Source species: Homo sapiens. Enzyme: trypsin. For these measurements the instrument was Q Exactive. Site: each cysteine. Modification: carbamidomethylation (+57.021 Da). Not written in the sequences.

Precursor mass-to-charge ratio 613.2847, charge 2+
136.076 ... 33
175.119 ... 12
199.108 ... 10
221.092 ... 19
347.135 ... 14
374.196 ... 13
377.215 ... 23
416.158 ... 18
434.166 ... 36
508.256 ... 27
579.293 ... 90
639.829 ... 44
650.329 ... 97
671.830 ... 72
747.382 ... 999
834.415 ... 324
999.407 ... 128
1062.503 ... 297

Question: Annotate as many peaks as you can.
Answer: 136.076 -> immonium Y; 175.119 -> y1+; 221.092 -> b2+; 374.196 -> y7++; 377.215 -> y3+; 508.256 -> y4+; 579.293 -> y5+; 650.329 -> y6+; 747.382 -> y7+; 834.415 -> y8+; 1062.503 -> y11+

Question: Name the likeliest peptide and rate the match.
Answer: YGGNSPAAMTTR
Probability: 99%